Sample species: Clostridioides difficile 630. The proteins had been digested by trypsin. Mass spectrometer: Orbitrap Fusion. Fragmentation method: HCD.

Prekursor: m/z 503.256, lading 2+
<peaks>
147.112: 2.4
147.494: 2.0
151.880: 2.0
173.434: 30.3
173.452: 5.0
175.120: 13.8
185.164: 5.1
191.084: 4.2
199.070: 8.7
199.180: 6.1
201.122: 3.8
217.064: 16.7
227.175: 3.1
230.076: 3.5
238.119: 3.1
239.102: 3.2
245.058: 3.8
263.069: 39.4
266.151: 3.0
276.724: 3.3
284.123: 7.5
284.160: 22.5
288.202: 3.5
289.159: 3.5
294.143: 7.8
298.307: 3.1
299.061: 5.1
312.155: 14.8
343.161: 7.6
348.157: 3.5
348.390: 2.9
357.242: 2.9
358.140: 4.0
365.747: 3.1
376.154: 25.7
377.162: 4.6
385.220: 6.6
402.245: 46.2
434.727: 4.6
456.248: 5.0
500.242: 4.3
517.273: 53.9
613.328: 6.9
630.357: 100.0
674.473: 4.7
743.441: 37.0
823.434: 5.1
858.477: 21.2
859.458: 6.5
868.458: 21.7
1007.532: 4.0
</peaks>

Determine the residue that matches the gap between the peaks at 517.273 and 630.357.
Subtraction gives 113.084, which matches the residue mass of leucine or isoleucine (L/I) (113.084).

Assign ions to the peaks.
175.120 -> y1 | 199.070 -> b2-CH4SO | 199.180 -> int(II-CO) | 227.175 -> int(II) | 230.076 -> int(DN) | 245.058 -> b2-H2O | 263.069 -> b2 | 288.202 -> y2 | 312.155 -> b3-CH4SO | 343.161 -> int(IDN) | 348.157 -> a3 | 358.140 -> b3-H2O | 376.154 -> b3 | 385.220 -> y3-NH3 | 402.245 -> y3 | 456.248 -> int(IIDN) | 500.242 -> y4-NH3 | 517.273 -> y4 | 613.328 -> y5-NH3 | 630.357 -> y5 | 743.441 -> y6

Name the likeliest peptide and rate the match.
M[Oxidation]DIIDNLR, probability 99%

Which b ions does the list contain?
b2 and b3.